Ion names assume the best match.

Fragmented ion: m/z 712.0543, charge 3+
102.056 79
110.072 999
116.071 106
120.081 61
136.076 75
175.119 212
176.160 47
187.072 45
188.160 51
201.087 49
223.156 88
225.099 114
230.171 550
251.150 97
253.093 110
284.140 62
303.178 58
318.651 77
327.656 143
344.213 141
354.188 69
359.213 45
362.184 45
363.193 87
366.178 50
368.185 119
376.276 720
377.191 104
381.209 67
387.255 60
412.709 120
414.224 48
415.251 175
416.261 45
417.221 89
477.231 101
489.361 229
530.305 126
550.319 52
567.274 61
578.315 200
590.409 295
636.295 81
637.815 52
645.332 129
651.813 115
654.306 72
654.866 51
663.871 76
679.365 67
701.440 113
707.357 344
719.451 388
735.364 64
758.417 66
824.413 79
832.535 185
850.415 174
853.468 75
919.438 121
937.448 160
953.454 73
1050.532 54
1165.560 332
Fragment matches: y1 376.276 | y2 489.361 | y3 590.409 | y4 719.451 | y5 832.535 | b1 344.213 | b2 415.251 | b3 578.315 | b4 707.357 | b5 850.415 | b6 937.448 | b7 1050.532 | b8 1165.560 | b9++ 651.813 | y4-H2O 701.440 | b6-H2O 919.438 | a2 387.255 | a3 550.319 | a4 679.365 | HL-CO internal 223.156 | DH-CO internal 225.099 | HL internal 251.150 | DH internal 253.093 | LDH internal 366.178 | immonium E 102.056 | immonium H 110.072 | immonium Y 136.076 | whole tag 230.171
Top hit: (+229.16)-NAYEE(+14.02)SLDHLETLK(+229.16) 90%
Mods: a TMT 6/10/11-plex tag on the N-terminus, methylation on E5 and a TMT 6/10/11-plex tag on K14; Backbone bonds with an ion: 13 of 13; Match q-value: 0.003; Protein: Myosin-1 (Myh1, Q5SX40); Location: 1493-1506; Observed mass: 2133.141 Da

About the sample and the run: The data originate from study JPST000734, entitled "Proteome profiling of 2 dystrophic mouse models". Organism of origin: Mus musculus. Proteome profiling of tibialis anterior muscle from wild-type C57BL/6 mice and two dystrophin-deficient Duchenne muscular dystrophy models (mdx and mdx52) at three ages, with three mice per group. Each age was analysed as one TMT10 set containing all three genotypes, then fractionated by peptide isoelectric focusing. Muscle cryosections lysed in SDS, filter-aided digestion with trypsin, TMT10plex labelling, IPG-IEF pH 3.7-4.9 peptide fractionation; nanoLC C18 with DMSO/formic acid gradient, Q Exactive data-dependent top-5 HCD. Sample details: strain: C57BL/6 background; material: tibialis anterior muscle; health: mixed: healthy and Duchenne muscular dystrophy models; multiplexed genotypes: wild type, mdx, mdx52 (3 mice each); fraction: IEF fraction 33. The digest was prepared with trypsin. Measured on Q Exactive (HCD).